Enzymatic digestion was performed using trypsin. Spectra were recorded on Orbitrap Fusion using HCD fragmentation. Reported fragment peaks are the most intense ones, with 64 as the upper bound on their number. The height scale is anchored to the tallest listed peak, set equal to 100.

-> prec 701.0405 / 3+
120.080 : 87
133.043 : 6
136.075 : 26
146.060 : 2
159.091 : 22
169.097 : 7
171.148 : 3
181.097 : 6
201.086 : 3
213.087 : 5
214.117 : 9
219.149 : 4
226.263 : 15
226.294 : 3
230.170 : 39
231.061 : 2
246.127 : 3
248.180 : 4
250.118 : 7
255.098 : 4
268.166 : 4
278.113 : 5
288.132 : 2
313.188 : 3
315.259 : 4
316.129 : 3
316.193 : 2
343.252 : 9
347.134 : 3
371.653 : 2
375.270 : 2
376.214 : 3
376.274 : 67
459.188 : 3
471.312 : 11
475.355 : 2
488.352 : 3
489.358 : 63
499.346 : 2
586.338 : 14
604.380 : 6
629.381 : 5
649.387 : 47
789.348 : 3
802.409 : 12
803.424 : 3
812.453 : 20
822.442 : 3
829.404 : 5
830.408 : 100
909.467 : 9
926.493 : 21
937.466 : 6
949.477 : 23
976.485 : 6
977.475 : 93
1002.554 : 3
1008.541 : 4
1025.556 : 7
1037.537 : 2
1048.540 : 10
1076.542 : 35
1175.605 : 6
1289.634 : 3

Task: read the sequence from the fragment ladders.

The precursor ion at m/z 701.0405 carries charge 3+, so its neutral mass is 2100.100 Da.

The y ladder begins at 19.018 (water plus a proton) and is read from the C-terminus:
y1 376.274: +357.256 = K(+229.16)
y2 489.358: +113.084 = L/I
y3 649.387: +160.029 = C(+57.02)
y4 812.453: +163.066 = Y
y5 926.493: +114.040 = N
y6 1025.556: +99.063 = V
What is left from the last y ion to MH+: 1075.55 = an unread stretch

b series (read from the N-terminus; start 1.007, a proton):
b1 343.252: +342.245 = L/I with the terminal +229.16
b2 471.312: +128.060 = Q
b3 586.338: +115.026 = D
b5 830.408: +244.070 = possibly D + E, or M(+15.99) + P
b6 977.475: +147.067 = F
b7 1076.542: +99.067 = V
b8 1175.605: +99.063 = V

Result: [TMT6plex]-LQD[244.070 Da]FVVNYC[Carbamidomethyl]LK[TMT6plex], incomplete where a mass is shown. L is written for L/I.

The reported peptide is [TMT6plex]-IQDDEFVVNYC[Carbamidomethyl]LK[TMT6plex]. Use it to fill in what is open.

DE accounts for the 244.070 gap (calc. 244.070).
Total: 2100.097 Da calculated, 2100.100 Da from the precursor.

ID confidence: 99%
Matched peaks: [(376.274, "y1"), (489.358, "y2"), (649.387, "y3"), (812.453, "y4"), (926.493, "y5"), (1025.556, "y6"), (343.252, "b1"), (471.312, "b2"), (586.338, "b3"), (830.408, "b5"), (977.475, "b6"), (1076.542, "b7"), (1175.605, "b8"), (909.467, "y5-NH3"), (1008.541, "y6-NH3"), (315.259, "a1"), (802.409, "a5"), (949.477, "a6"), (1048.540, "a7"), (214.117, "int VN"), (231.061, "int DD"), (250.118, "int NY-CO"), (278.113, "int NY"), (313.188, "int VVN"), (120.080, "F immonium"), (133.043, "C(cam) immonium"), (136.075, "Y immonium"), (230.170, "cleaved tag")]